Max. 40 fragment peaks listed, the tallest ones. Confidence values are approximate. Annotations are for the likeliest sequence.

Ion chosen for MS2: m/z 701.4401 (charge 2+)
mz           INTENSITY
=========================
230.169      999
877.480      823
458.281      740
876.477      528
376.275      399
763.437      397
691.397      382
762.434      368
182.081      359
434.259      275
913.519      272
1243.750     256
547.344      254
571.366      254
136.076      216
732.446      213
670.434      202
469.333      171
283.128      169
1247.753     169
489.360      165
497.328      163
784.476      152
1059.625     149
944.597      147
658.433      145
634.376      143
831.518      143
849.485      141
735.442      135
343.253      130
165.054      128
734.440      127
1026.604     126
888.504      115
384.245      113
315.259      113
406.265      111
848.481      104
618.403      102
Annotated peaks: y1+ +K(tmt) at 376.28, y2+ +I at 489.36, y3+ +E at 618.40, y4+ +N at 732.45, y5+ +V at 831.52, y6+ +I at 944.60, y7+ +D at 1059.63, b1+ +(tmt)-L at 343.25, b2+ +D at 458.28, b3+ +I at 571.37, b4+ +V at 670.43, b5+ +N at 784.48, b6+ +E at 913.52, b7+ +I at 1026.60, a1+ at 315.26, tag ion at 230.17
Sequence: (tmt)-LDIVNEIK(tmt)
Reliability: 99%
Modifications: a TMT 6/10/11-plex tag on the N-terminus and a TMT 6/10/11-plex tag on K8
Elemental formula: C58[13C]8H114N12[15N]2O18
Calculated monoisotopic mass: 1400.8645 Da
Mass error: +0.8 ppm
Intensity explained: 43%
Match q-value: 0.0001
Observed mass: 1400.866 Da
Residues whose order the peaks leave open: none

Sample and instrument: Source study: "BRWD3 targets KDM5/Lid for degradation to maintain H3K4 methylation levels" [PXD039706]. Material from Drosophila melanogaster was analysed. Conditions of this sample: material: embryos; time: 18-24 h after egg laying; extract: anti-HA immunoprecipitation; mixed conditions: BRWD3-HA IP and Oregon-R control IP, 3 replicates each. The proteins underwent trypsin digestion. The measurements used Orbitrap Fusion as the mass spectrometer and HCD for fragmentation.